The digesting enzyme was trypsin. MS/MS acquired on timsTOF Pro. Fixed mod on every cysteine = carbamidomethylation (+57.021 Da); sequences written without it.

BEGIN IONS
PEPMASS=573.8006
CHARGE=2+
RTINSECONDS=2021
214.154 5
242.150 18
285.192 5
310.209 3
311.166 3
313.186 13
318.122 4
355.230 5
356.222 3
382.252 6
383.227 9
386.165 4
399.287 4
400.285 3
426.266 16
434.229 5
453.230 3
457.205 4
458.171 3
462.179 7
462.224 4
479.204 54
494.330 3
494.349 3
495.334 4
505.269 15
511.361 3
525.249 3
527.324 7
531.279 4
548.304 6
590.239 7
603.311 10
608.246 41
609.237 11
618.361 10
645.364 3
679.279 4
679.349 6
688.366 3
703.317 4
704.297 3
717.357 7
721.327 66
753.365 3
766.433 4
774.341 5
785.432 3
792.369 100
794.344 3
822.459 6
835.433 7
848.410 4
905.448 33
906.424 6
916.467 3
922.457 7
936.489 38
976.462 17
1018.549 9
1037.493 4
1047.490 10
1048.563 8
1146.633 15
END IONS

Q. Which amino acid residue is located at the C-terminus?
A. Arginine [R].

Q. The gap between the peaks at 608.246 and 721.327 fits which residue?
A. The distance between the peaks is 113.081, which fits the residue mass of leucine or isoleucine (L/I), 113.084.

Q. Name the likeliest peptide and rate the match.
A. GALLALEGSCR
Match confidence: very high, 99%

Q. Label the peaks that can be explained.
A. y(4) 479.204, y(5) +E 608.246, y(6) +L 721.327, y(7) +A 792.369, y(8) +L 905.448, y(8) 2+ 453.230, y(9) +L 1018.549, b(3) +GAL 242.150, b(4) +L 355.230, b(5) +A 426.266, y(2)-NH3 318.122, y(4)-NH3 462.179, y(5)-H2O 590.239, y(6)-H2O 703.317, y(6)-NH3 704.297, y(7)-H2O 774.341, a(3) 214.154

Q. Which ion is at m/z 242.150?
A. At m/z 242.150: b(3), corresponding to the first 3 residues (GAL), charge 1+.

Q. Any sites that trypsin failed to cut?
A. Missed sites: 0.